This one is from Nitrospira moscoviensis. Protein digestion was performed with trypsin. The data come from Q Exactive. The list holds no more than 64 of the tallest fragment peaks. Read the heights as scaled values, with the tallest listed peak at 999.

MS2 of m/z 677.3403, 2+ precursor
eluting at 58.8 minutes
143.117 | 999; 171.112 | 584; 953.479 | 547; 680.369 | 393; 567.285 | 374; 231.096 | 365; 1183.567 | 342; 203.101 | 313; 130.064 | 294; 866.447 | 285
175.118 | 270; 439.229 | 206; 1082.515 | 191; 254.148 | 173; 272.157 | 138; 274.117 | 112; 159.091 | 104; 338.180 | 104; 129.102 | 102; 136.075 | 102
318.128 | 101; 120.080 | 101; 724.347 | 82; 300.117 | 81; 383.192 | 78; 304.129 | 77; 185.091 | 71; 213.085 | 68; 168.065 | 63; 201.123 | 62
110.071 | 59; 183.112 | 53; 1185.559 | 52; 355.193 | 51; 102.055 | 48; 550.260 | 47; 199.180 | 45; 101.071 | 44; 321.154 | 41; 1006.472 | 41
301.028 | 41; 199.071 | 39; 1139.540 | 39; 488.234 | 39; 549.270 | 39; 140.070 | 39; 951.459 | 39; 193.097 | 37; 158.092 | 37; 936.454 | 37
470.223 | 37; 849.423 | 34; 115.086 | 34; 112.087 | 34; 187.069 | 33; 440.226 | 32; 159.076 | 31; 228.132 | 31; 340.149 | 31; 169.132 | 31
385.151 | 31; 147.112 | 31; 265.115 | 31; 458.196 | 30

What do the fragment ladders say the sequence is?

The precursor's neutral mass is 1352.666 Da, given m/z 677.3403 and charge 2+.

Reading the y ions from the C-terminus, with water plus a proton (19.018) as the start:
y1 175.118: +156.100 = R
y2 338.180: +163.062 = Y
y3 439.229: +101.049 = T
y4 567.285: +128.056 = Q
y5 680.369: +113.084 = L/I
y6 866.447: +186.078 = W
y7 953.479: +87.032 = S
y8 1082.515: +129.036 = E
y9 1183.567: +101.052 = T
Going from the last y ion to the whole peptide (MH+): 170.11 = perhaps A + V, or G + L/I (order unknown)

Beginning at a proton (1.007), read the b ions from the N-terminus:
b2 171.112: +170.105 = perhaps A + V, or G + L/I (order unknown)
b3 272.157: +101.045 = T
b5 488.234: +216.077 = perhaps D + T, or E + S (order unknown)

From these steps alone: (170.105 Da)TESWLQTYR. Mass does not tell L from I, so L stands for either.

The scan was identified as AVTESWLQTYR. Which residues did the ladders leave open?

AV accounts for the 170.105 gap (calc. 170.106).
Peptide mass: 1352.672 Da (calculated).

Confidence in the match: high, 99%
Peak annotations: 175.118 -> y1, 338.180 -> y2, 439.229 -> y3, 567.285 -> y4, 680.369 -> y5, 866.447 -> y6, 953.479 -> y7, 1082.515 -> y8, 1183.567 -> y9, 171.112 -> b2, 272.157 -> b3, 488.234 -> b5, 158.092 -> y1-NH3, 321.154 -> y2-NH3, 549.270 -> y4-H2O, 550.260 -> y4-NH3, 849.423 -> y6-NH3, 936.454 -> y7-NH3, 254.148 -> b3-H2O, 383.192 -> b4-H2O, 470.223 -> b5-H2O, 143.117 -> a2, 183.112 -> int(VT-H2O), 201.123 -> int(VT), 203.101 -> int(TE-CO), 213.085 -> int(TE-H2O), 231.096 -> int(TE), 265.115 -> int(TY), 274.117 -> int(SW), 300.117 -> int(TES-H2O), 318.128 -> int(TES), 101.071 -> imm(Q), 102.055 -> imm(E), 112.087 -> imm(R-NH3), 136.075 -> imm(Y), 159.091 -> imm(W)